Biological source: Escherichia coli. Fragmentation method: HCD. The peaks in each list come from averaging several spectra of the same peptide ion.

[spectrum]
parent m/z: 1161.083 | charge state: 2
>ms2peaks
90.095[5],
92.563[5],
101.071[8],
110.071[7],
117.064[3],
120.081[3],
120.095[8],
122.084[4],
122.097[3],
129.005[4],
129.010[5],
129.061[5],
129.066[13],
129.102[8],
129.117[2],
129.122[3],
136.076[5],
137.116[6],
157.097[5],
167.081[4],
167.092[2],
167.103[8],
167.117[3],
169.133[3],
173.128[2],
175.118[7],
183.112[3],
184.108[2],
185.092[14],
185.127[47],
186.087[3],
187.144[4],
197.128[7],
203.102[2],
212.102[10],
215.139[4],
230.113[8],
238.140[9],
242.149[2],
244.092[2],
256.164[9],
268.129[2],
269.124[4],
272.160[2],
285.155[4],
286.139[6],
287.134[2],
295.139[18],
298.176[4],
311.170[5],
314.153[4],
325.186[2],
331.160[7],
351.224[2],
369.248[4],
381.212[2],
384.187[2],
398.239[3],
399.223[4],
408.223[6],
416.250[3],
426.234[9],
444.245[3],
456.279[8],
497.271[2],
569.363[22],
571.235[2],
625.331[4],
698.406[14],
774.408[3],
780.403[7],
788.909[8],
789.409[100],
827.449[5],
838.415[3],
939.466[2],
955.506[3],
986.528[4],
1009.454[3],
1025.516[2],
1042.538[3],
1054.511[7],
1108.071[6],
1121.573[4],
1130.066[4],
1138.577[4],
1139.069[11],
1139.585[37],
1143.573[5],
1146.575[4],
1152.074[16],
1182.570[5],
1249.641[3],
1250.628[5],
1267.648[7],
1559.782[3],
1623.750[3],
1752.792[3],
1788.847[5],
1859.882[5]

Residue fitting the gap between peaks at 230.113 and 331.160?
Gap: 101.047 | Match: threonine (T) | Residue mass: 101.048

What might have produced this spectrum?
GATTIAGGDGSR(+10)QPSQEELSIAR(+10)
Confidence: confident
Other candidates: none

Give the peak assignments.
| m/z | ion |
|---|---|
| 789.409 | y14^2+ |
| 185.127 | y1 |
| 1139.585 | y10 |
| 569.363 | y5 |
| 1152.074 | parent-18^2+ |
| 698.406 | y6 |
| 185.092 | int PS |
| 129.066 | b2 |
| 212.102 | b3-18 |
| 426.234 | b5-18 |
| 256.164 | y2 |
| 456.279 | y4 |
| 101.071 | a2 |
| 230.113 | b3 |
| 780.403 | y14-18^2+ |
| 197.128 | int TI-18 |
| 1267.648 | y11 |
| 1054.511 | b12 |
| 331.160 | b4 |
| 157.097 | int PS-28 |
| 1250.628 | y11-17 |
| 1182.570 | b13 |
| 311.170 | int GSR(+10) |
| 827.449 | y7 |
| 369.248 | y3 |
| 187.144 | int TI-28 |
| 1121.573 | y10-18 |
| 167.081 | int PS-18 |
| 215.139 | int TI |
| 1752.792 | b18 |
| 186.087 | int AGG |
| 1249.641 | y11-18 |
| 1042.538 | y9 |
| 1623.750 | b17 |
| 167.117 | y1-18 |
| 955.506 | y8 |
| 838.415 | y15-17^2+ |
| 444.245 | b5 |
| 416.250 | a5 |
| 497.271 | b6-18 |
| 939.466 | y18^2+ |
| 1025.516 | y9-17 |
| 571.235 | int PSQEE |
| 242.149 | int IAG |
| 203.102 | int TT |
| 272.160 | int SIA |

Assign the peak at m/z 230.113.
m/z 230.113 is labelled b3, which refers to the first 3 residues (GAT), charge 1+.

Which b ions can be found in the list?
b2, b3, b4, b5, b12, b13, b17 and b18.